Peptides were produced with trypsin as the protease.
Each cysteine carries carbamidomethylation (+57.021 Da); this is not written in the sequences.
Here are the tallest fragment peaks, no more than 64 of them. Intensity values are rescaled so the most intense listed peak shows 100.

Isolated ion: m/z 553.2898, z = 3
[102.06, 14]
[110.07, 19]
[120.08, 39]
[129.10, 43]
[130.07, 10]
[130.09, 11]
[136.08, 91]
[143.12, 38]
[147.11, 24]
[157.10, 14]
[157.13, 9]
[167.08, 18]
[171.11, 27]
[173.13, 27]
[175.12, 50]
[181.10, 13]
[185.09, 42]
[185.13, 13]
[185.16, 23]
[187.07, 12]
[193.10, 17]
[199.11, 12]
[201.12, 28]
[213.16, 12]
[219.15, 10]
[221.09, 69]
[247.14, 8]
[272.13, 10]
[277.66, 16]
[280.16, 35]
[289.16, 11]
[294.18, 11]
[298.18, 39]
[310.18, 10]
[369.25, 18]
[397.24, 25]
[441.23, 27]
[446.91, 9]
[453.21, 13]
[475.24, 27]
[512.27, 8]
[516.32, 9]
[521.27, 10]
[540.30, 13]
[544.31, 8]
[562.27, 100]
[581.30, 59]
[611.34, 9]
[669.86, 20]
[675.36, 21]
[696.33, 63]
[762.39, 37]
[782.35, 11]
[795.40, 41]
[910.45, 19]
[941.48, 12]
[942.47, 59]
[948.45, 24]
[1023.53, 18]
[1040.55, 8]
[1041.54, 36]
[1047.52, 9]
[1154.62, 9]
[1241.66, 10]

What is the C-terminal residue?
Arginine (R)

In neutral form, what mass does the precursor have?
The neutral mass is 1656.848 Da, from (m/z − 1.00728) × 3.

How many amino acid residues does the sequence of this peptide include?
Its length is 14 residues.

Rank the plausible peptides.
YGVPSIVFVN[Deamidated]KYDR
Posterior probability: 99%

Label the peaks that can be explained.
m/z 120.08: imm(F)
m/z 136.08: imm(Y)
m/z 175.12: y1
m/z 193.10: a2
m/z 221.09: b2
m/z 272.13: y2-H2O
m/z 280.16: int PSI-H2O
m/z 298.18: int PSI
m/z 397.24: int VPSI
m/z 446.91: y11^3
m/z 453.21: y3
m/z 512.27: y8-H2O^2
m/z 521.27: y8^2
m/z 544.31: int PSIVF
m/z 581.30: y4
m/z 669.86: y11^2
m/z 696.33: y5
m/z 795.40: y6
m/z 942.47: y7
m/z 1023.53: y8-H2O
m/z 1041.54: y8
m/z 1154.62: y9
m/z 1241.66: y10